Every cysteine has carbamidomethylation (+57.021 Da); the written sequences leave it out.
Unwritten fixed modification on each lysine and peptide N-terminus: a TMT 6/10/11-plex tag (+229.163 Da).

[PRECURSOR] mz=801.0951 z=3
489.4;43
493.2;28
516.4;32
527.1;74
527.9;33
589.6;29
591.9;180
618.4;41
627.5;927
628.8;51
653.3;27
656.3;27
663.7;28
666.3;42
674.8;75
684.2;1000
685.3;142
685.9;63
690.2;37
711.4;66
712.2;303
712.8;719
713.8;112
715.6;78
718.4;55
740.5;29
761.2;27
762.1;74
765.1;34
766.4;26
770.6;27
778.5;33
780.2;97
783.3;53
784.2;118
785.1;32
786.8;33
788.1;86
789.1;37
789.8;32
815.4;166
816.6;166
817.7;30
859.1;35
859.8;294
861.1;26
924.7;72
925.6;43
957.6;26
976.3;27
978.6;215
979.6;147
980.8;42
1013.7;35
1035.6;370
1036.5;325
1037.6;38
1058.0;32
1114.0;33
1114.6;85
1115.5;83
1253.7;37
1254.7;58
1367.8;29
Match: TVLFAYEEAIGYMPADLIR (99%)
Modifications: only the fixed ones
Chemical formula: C109[13C]4H174N23[15N]O31S
Calculated mass: 2400.2602 Da
Source protein: Phosphoglucomutase (PAPYR_2084, A0ABQ8UQT0)
Peptide ends: one end was not made by the enzyme
Order not shown by the fragments: T1-E8, P14-A15, D16-R19
Labelled peaks:
  516.4 y4
  815.4 y7
  978.6 y8
  1035.6 y9
  591.9 b8^2
  1253.7 b9
  627.5 b9^2
  712.8 b11^2
  859.8 b13^2
  684.2 b10^2 or y6
  979.6 y8 13C

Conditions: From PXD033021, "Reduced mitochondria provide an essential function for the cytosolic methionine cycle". Sample organism: Paratrimastix pyriformis. Sample details: material: cells; tmt channels: differential centrifugation subcellular fractions (LOPIT). Protease used: trypsin. Instrument and fragmentation method: Orbitrap Fusion, CID. Fragments were measured at unit resolution, so match them within 0.5 m/z.